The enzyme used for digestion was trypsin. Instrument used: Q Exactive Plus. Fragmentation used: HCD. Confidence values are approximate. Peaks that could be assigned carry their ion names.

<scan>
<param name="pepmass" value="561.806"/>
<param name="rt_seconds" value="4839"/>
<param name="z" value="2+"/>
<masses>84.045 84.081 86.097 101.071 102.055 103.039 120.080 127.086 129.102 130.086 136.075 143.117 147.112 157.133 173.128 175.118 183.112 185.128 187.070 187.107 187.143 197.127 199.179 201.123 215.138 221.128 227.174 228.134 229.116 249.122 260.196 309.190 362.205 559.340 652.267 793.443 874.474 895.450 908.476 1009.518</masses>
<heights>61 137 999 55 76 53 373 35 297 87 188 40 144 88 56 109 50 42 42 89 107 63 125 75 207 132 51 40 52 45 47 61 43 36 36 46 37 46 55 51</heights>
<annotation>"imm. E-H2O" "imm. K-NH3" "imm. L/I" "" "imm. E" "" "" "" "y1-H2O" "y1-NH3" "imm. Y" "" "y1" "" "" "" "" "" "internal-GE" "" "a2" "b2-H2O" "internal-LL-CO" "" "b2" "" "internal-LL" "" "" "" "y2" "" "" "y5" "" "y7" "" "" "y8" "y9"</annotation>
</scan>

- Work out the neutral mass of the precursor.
  1121.597 Da; that is (m/z − 1.00728) times 2.

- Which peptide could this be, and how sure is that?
  ITDYAGELLK
Confidence: 0.99
Could also be: none

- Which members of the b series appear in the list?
  b2.

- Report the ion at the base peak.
  That peak, m/z 86.097, is imm. L/I: the immonium ion of leucine or isoleucine.